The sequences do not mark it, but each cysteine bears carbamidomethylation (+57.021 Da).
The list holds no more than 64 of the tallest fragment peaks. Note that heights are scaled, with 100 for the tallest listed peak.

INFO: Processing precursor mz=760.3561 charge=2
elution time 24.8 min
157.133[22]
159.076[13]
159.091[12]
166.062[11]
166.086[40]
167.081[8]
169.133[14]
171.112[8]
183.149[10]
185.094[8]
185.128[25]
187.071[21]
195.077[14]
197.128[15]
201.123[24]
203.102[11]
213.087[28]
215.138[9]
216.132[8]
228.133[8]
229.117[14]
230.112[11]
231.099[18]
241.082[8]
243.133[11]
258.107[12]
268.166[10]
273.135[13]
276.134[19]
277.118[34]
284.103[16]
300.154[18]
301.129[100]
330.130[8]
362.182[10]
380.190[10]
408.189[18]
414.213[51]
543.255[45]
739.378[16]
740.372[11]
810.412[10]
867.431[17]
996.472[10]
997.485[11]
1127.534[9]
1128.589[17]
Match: YHIEPVAGEETQF
Probability correct: 0.99
Not ruled out: none
Modified residues: none
Molecular formula: C69H98N16O23
Calculated mass: 1518.6991 Da
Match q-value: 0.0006
From protein: Ribulose bisphosphate carboxylase large chain (rbcL, P04991)
Residues: 85-97
Observed mass: 1518.698 Da
Order not shown by the fragments: Y1-H2, P5-V6, E10-Q12
Fragment ions:
157.133[22] = ?
159.076[13] = internal-GE-CO
159.091[12] = ?
166.062[11] = ?
166.086[40] = y1
167.081[8] = ?
169.133[14] = internal-PV-CO
171.112[8] = internal-VA
183.149[10] = ?
185.094[8] = ?
185.128[25] = ?
187.071[21] = internal-GE
195.077[14] = ?
197.128[15] = internal-PV
201.123[24] = ?
203.102[11] = internal-ET-CO
213.087[28] = internal-ET-H2O
215.138[9] = internal-IE-CO
216.132[8] = ?
228.133[8] = internal-VAG
229.117[14] = ?
230.112[11] = internal-TQ
231.099[18] = internal-ET
241.082[8] = ?
243.133[11] = internal-IE
258.107[12] = internal-AGE
268.166[10] = internal-PVA
273.135[13] = a2
276.134[19] = y2-H2O
277.118[34] = y2-NH3
284.103[16] = ?
300.154[18] = ?
301.129[100] = b2
330.130[8] = ?
362.182[10] = internal-HIE-H2O
380.190[10] = internal-HIE
408.189[18] = ?
414.213[51] = b3
543.255[45] = b4
739.378[16] = b6
740.372[11] = ?
810.412[10] = b7
867.431[17] = b8
996.472[10] = b9
997.485[11] = ?
1127.534[9] = ?
1128.589[17] = ?

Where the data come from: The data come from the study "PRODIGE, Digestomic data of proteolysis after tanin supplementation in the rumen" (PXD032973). Sample: Medicago x varia. Peptides from in vitro digestion extracted as in published meat-digestion protocol; identification by high-resolution LC-MS/MS (LTQ Orbitrap Velos, Q Exactive HF), label-free quantitation of peptidomic and proteomic data. Prep note: protease digestion skipped.